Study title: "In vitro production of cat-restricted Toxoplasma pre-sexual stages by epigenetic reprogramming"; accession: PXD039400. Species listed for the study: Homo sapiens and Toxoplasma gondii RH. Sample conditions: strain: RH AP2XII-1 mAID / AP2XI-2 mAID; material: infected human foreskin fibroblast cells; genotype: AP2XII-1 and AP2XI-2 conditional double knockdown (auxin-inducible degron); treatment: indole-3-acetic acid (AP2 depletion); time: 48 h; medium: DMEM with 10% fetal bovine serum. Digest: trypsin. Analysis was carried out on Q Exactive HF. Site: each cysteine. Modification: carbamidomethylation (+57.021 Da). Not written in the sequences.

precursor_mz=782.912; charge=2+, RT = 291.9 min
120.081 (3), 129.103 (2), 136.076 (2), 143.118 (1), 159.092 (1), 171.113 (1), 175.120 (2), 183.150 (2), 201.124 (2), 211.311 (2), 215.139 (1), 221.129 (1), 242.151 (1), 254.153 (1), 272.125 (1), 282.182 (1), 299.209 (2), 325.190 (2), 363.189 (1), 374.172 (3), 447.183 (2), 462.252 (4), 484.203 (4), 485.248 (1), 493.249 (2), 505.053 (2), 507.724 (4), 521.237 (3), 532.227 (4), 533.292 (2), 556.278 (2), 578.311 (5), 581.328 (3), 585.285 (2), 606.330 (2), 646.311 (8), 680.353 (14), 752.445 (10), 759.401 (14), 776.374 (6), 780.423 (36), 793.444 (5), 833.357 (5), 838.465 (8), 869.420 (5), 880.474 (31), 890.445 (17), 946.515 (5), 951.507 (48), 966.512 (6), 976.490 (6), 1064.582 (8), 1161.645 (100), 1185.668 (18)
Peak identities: 175.120 -> y1 +R, 462.252 -> y3 +WT, 533.292 -> y4 +A, 680.353 -> y5 +F, 793.444 -> y6 +I, 880.474 -> y7 +S, 951.507 -> y8 +A, 1064.582 -> y9 +I, 1161.645 -> y10 +P, 581.328 -> y10(2+), 272.125 -> b3-H2O, 484.203 -> b5-NH3, 201.124 -> internal SI, 282.182 -> internal PIA, 325.190 -> internal NPI, 120.081 -> immonium F, 159.092 -> immonium W
Sequence: TSTNPIASIFAWTR [99%]
Molecular formula: C71H109N19O21
Theoretical neutral mass: 1563.8045 Da
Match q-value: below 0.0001
Precursor neutral mass: 1563.809 Da
Order not shown by the fragments: T1-N4, W12-T13